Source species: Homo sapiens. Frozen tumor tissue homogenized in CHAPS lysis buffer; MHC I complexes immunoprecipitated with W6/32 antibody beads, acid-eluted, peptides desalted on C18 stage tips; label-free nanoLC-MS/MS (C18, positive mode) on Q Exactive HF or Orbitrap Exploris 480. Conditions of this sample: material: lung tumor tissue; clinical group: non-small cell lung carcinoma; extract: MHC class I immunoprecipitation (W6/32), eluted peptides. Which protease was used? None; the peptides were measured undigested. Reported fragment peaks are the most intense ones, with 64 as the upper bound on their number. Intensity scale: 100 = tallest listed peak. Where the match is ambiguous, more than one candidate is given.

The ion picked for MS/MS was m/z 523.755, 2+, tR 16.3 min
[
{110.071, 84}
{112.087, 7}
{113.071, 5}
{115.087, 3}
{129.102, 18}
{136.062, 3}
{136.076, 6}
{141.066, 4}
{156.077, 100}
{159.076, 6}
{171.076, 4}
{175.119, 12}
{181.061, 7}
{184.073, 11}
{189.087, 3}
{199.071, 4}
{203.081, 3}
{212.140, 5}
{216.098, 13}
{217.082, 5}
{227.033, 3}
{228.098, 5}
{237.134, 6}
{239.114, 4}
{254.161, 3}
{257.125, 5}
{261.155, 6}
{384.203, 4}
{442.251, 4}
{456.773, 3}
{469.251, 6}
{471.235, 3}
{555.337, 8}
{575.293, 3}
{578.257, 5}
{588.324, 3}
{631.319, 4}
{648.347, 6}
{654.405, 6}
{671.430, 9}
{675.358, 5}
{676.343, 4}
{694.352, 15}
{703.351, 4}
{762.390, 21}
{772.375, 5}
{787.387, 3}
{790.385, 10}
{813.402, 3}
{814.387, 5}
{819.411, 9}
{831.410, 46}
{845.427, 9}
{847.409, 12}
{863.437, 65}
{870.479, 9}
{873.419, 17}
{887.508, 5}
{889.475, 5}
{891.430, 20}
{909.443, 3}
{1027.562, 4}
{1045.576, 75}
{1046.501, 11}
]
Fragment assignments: 156.08 [y1] | 110.07 [imm(H)] | 863.44 [a8] | 831.41 [y7] | 762.39 [a7] | 891.43 [b8] | 873.42 [b8-H2O] | 216.10 [b2] | 1046.50 [p] | 790.39 [b7] | 112.09 [imm(R-NH3)] | 469.25 [b4] | 814.39 [y7-NH3] | 675.36 [a6] | 257.13 [y2] | 772.38 [b7-H2O] | 578.26 [y5] | 239.11 [y2-H2O] | 703.35 [b6] | 676.34 [PRFSST internal] | 171.08 [ST-H2O internal] | 199.07 [b2-NH3] | 254.16 [PR internal] | 471.24 [y8-H2O++] | 575.29 [PRFSS internal] | 813.40 [y7-H2O] | 189.09 [ST internal]
Best match: SQPRFSSTH - firm
Modifications: none
Elemental formula: C44H67N15O15
Protein: Alpha-ketoglutarate-dependent dioxygenase FTO (FTO, Q9C0B1)
Species: Homo sapiens
Neutral mass: 1045.495 Da